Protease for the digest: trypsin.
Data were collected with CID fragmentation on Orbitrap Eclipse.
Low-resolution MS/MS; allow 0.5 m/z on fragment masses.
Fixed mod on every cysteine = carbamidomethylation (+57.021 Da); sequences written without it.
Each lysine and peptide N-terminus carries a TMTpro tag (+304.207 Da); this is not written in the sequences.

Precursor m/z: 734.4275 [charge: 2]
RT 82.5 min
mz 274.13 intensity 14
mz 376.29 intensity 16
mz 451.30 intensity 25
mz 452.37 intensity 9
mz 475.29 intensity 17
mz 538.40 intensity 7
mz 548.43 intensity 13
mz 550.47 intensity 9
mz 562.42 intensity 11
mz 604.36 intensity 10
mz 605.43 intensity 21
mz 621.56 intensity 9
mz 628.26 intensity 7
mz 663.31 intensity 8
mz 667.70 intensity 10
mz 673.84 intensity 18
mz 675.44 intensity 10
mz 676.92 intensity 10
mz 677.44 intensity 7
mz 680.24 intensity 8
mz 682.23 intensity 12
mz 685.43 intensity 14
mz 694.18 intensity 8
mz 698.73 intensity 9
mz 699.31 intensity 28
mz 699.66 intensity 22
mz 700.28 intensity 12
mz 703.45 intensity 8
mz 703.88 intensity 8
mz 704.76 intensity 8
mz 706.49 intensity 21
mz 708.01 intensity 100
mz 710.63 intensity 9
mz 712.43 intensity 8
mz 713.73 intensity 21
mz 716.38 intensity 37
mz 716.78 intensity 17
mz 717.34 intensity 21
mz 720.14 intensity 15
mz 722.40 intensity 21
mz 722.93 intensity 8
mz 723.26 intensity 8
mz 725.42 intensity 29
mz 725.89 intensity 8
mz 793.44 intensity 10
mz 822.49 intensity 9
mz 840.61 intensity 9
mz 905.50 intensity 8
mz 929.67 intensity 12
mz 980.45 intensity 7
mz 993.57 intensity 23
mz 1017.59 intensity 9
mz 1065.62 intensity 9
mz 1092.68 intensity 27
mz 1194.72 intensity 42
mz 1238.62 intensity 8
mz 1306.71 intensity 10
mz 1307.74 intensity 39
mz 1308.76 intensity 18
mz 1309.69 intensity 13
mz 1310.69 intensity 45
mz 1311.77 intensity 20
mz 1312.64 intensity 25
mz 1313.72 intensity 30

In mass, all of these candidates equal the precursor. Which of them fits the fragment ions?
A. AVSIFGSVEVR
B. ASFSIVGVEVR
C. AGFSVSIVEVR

A. Tally of matched b and y ions: 11 for A, 5 for B and 6 for C.

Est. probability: 99%
Explained peaks: 274.13 y2, 376.29 b1, 475.29 b2, 562.42 b3, 628.26 y6-H2O, 675.44 b4, 725.42 p-H2O++, 793.44 y7, 822.49 b5, 993.57 y9, 1065.62 b8, 1092.68 y10, 1194.72 b9